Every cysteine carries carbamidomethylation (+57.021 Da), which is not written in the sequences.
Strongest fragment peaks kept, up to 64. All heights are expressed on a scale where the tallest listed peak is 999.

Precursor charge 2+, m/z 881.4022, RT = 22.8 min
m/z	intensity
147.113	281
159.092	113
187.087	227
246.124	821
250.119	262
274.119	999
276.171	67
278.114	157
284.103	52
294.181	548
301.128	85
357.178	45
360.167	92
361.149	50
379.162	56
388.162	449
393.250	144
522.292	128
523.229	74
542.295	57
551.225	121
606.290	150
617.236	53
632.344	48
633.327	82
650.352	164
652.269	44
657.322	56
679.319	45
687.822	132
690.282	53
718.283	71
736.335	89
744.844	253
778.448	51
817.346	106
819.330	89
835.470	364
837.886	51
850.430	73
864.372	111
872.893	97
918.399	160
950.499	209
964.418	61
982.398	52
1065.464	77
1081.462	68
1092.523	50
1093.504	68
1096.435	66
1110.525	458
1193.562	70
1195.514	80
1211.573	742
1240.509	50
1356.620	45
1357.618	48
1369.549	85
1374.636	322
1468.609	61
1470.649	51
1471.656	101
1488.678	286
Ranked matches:
#1 SWNYTCDGKQEVFK (99%)
Modifications: only the fixed ones
Molecular formula: C78H112N20O25S
Precursor mass error: +4.0 ppm
Matched intensity: 84%
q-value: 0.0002
Residues the ladder does not order: none
Peak assignments: y1 = 147.113; immonium W = 159.092; a2 = 246.124; internal-NY-CO = 250.119; b2 = 274.119; y2-H2O = 276.171; internal-NY = 278.114; y2 = 294.181; internal-WN = 301.128; internal-QEV = 357.178; a3 = 360.167; internal-NYT-H2O = 361.149; internal-NYT = 379.162; b3 = 388.162; y3 = 393.250; y4 = 522.292; a4 = 523.229; b4 = 551.225; y10^2 = 606.290; y5-H2O = 632.344; y5-NH3 = 633.327; y5 = 650.352; b5 = 652.269; y11^2 = 687.822; y12-NH3^2 = 736.335; y12^2 = 744.844; y6 = 778.448; y7 = 835.470; y13^2 = 837.886; precursor-NH3^2 = 872.893; y8 = 950.499; y9-H2O = 1092.523; y9-NH3 = 1093.504; y9 = 1110.525; y10-H2O = 1193.562; y10 = 1211.573; b10 = 1240.509; y11-H2O = 1356.620; y11-NH3 = 1357.618; b11 = 1369.549; y11 = 1374.636; b12 = 1468.609; y12-NH3 = 1471.656; y12 = 1488.678

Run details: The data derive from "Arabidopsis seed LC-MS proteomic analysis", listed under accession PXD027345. The biological material was derived from Arabidopsis thaliana. Recorded for this sample: strain: Columbia-0; material: germinating seeds; genotype: wild type; extract: total protein, chloroform/methanol precipitation, tryptic digest. Protease for the digest: trypsin. Setup: Q Exactive HF, HCD.